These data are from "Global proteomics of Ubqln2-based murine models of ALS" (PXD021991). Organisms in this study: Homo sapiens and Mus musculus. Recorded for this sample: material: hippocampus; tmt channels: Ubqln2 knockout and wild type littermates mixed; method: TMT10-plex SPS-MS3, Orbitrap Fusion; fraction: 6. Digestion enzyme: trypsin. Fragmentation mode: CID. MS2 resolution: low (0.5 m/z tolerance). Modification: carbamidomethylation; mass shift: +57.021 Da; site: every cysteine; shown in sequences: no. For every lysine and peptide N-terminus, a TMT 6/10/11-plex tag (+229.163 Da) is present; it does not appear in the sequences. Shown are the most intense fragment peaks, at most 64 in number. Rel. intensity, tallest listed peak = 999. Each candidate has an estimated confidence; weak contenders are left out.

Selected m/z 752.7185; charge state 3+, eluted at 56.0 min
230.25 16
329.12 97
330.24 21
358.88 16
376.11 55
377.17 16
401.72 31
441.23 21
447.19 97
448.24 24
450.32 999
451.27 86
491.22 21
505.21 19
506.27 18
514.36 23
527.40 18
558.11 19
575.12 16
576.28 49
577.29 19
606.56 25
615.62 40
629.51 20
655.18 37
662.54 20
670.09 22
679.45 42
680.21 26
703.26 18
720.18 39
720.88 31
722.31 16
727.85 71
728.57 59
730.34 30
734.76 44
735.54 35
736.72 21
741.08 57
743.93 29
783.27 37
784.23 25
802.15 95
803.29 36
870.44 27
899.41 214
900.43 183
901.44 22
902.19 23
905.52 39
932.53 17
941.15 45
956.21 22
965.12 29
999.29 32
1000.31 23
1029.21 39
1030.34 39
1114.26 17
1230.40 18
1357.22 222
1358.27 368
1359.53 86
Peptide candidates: {"VPTQQSEDDQPPEEAK": 0.99}
Monoisotopic mass: 2255.1323 Da
Error: +0.6 ppm
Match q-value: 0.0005
From protein: 480-kDa ankyrinG (Ank3, W6PPR4)
Measured neutral mass: 2255.134 Da
Residues the ladder does not order: P2-Q4, P12-E13
Peaks accounted for:
230.25 16 ?
329.12 97 b1
330.24 21 ?
358.88 16 ?
376.11 55 y1
377.17 16 y1 isotope
401.72 31 y5++
441.23 21 ?
447.19 97 y2
448.24 24 y2 isotope
450.32 999 y6++
451.27 86 ?
491.22 21 ?
505.21 19 ?
506.27 18 ?
514.36 23 y7++
527.40 18 ?
558.11 19 ?
575.12 16 ?
576.28 49 y3
577.29 19 y3 isotope
606.56 25 ?
615.62 40 ?
629.51 20 y9++
655.18 37 b4
662.54 20 ?
670.09 22 ?
679.45 42 b10++
680.21 26 ?
703.26 18 ?
720.18 39 ?
720.88 31 ?
722.31 16 ?
727.85 71 b11++
728.57 59 ?
730.34 30 ?
734.76 44 ?
735.54 35 ?
736.72 21 ?
741.08 57 ?
743.93 29 ?
783.27 37 b5
784.23 25 ?
802.15 95 y5
803.29 36 y5 isotope
870.44 27 b6
899.41 214 y6
900.43 183 ?
901.44 22 ?
902.19 23 ?
905.52 39 b14++
932.53 17 ?
941.15 45 ?
956.21 22 ?
965.12 29 ?
999.29 32 b7
1000.31 23 b7 isotope
1029.21 39 ?
1030.34 39 ?
1114.26 17 ?
1230.40 18 ?
1357.22 222 b10
1358.27 368 ?
1359.53 86 ?